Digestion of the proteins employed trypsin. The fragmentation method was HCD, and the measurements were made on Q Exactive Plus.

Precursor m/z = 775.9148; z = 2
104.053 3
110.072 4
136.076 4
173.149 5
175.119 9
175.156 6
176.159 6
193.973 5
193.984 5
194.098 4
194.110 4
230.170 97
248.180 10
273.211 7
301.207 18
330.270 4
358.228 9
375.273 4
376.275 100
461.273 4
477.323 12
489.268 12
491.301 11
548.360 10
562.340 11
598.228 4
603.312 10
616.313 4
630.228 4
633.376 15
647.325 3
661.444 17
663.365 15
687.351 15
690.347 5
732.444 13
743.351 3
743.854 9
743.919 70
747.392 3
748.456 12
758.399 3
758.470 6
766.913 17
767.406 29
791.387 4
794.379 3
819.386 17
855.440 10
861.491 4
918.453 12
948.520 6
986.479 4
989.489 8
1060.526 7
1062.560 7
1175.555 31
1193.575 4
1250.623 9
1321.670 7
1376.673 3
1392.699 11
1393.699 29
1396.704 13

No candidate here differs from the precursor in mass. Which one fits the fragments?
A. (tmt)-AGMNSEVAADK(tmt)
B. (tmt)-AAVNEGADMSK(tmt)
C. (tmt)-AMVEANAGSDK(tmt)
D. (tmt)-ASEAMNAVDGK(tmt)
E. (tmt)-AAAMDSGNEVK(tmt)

Answer: A
Matched fragment ions of the b and y series: 19 for A, 4 for B, 6 for C, 4 for D and 5 for E.

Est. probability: 0.99
Assignments:
m/z 104.053: immonium M
m/z 230.170: tag ion
m/z 273.211: a1
m/z 301.207: b1
m/z 358.228: b2
m/z 376.275: y1
m/z 461.273: a3
m/z 489.268: b3
m/z 491.301: y2
m/z 562.340: y3
m/z 603.312: b4
m/z 633.376: y4
m/z 690.347: b5
m/z 732.444: y5
m/z 766.913: prec-H2O^2+
m/z 767.406: prec-NH3^2+
m/z 791.387: a6
m/z 819.386: b6
m/z 861.491: y6
m/z 918.453: b7
m/z 948.520: y7
m/z 989.489: b8
m/z 1060.526: b9
m/z 1062.560: y8
m/z 1175.555: b10
m/z 1250.623: y10